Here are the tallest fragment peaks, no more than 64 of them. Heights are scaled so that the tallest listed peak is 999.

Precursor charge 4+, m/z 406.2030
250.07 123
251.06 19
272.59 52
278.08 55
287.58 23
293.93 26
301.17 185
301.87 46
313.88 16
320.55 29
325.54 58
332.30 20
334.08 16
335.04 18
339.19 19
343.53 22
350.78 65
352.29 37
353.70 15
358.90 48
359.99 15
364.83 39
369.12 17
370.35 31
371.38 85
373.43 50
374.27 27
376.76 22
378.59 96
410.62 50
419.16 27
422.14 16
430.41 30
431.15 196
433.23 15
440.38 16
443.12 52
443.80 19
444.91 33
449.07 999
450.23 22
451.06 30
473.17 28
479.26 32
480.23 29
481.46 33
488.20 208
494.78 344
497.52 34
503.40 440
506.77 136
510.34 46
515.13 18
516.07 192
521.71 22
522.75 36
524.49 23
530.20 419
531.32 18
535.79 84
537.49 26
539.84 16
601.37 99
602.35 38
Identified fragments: y11+++ = 449.07 | y12+++ = 503.40 | y8++ = 488.20 | y3 = 431.15 | y5++ = 301.17 | a2 = 250.07 | y5 = 601.37 | b2 = 278.08 | y5 13C = 602.35
Peptide call: NYDRVNC(+57.02)VGLFHK
Conf.: 0.99
Molecular formula: C71H108N22O20S
Monoisotopic mass: 1620.7831 Da
Mass error: -0.1 ppm
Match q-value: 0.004
From protein: Chicken beta-microseminoprotein-like 3 (A0A8M0FGD4)
Taxon: Gallus gallus
Neutral mass: 1620.783 Da
Order not fixed by the main ion series: D3-V5, N6-V8, G9-L10, F11-K13

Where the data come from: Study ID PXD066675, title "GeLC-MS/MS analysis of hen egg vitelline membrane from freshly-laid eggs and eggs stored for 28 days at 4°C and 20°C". This one is from Gallus gallus. The study asks how the proteome of the hen egg vitelline membrane changes during 28 days of egg storage at 4 °C and at 20 °C. Membranes from freshly laid eggs and from stored eggs were pooled (six pools of four eggs per condition) and analysed by label-free GeLC-MS/MS in technical triplicate. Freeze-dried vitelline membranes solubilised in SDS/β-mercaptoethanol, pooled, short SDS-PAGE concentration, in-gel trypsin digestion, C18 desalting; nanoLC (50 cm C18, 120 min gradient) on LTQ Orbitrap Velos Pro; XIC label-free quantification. Sample conditions: strain: Lohmann Tradition laying hens; material: egg vitelline membrane; time: 0 days (freshly laid); treatment: none (freshly laid). The digesting enzyme was trypsin. Measurements were performed with LTQ Orbitrap Velos as the instrument. MS2 resolution: low (0.5 m/z tolerance).